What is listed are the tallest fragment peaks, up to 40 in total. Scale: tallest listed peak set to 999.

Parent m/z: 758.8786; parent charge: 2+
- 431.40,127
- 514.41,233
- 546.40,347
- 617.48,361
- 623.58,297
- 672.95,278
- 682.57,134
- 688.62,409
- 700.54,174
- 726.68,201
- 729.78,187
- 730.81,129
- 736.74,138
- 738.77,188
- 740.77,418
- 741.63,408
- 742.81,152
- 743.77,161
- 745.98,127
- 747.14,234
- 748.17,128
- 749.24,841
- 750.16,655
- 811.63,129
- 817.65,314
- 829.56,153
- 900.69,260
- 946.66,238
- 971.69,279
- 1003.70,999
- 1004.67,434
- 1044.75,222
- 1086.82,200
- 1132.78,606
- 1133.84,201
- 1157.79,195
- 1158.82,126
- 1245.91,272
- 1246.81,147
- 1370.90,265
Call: TAVLEGEEAADANVK, 99%
Mods: none | Molecular formula: C63H105N17O26 | Monoisotopic mass: 1515.7417 Da | Precursor error: +0.6 ppm | Bonds covered: 11 of 14 | Neutral mass: 1515.743 Da | Residues the ladder does not order: T1-V3, N13-V14
Identified fragments:
- y4, 431.40
- b5, 514.41
- y5, 546.40
- y6, 617.48
- y12^2, 623.58
- b7-H2O, 682.57
- y7, 688.62
- b7, 700.54
- b8-H2O, 811.63
- y8, 817.65
- b8, 829.56
- b9, 900.69
- y9, 946.66
- b10, 971.69
- y10, 1003.70
- y10 isotope, 1004.67
- b11, 1086.82
- y11, 1132.78
- y11 isotope, 1133.84
- b12, 1157.79
- b12 isotope, 1158.82
- y12, 1245.91
- y12 isotope, 1246.81
- b14, 1370.90

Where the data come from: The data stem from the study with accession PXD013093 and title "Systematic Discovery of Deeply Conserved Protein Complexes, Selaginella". Biological source: Selaginella moellendorffii. The sample: run type: fraction series; material: green tissue; extract: native protein extract, size exclusion chromatography; fraction: SEC fraction 26. Peptides were generated by digestion with trypsin. The measurements were made on Orbitrap Fusion Lumos. Fragments were measured at unit resolution, so match them within 0.5 m/z.